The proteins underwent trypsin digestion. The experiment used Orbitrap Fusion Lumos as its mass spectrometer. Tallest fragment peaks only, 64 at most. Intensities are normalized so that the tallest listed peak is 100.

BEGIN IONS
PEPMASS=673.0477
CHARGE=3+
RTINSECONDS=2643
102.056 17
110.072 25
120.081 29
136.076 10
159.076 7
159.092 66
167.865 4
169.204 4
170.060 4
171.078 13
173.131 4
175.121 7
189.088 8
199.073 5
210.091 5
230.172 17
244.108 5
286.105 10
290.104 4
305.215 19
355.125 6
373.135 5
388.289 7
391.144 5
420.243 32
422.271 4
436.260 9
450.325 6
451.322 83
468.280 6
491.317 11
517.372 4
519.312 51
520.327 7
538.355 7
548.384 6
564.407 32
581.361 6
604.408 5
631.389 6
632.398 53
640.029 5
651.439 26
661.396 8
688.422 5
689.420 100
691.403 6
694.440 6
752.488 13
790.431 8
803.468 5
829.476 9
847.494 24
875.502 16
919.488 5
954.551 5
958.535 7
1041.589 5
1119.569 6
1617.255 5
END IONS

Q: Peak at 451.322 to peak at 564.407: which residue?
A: Delta = 113.085; match: leucine or isoleucine (L/I) (residue mass 113.084).

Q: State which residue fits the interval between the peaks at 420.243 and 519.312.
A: The gap amounts to 99.069; the matching residue is valine (V) at residue mass 99.068.

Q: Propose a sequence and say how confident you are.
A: (tmtpro)-DVIGWTSSDTSLK(tmtpro)
Est. probability: 0.99

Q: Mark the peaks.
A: 159.092: imm W, 171.078: int TS-H2O, 189.088: int TS, 244.108: int GW, 305.215: tag ion, 420.243: b1+, 451.322: y1+, 491.317: a2+, 519.312: b2+, 564.407: y2+, 604.408: a3+, 632.398: b3+, 651.439: y3+, 689.420: b4+, 752.488: y4+, 875.502: b5+, 954.551: y6+, 958.535: b6-H2O+, 1041.589: y7+

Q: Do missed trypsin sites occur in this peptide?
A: Zero missed sites.

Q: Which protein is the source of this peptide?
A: Signal-induced proliferation-associated 1-like protein 1 (Sipa1l1, Q8C0T5), residues 903 to 915.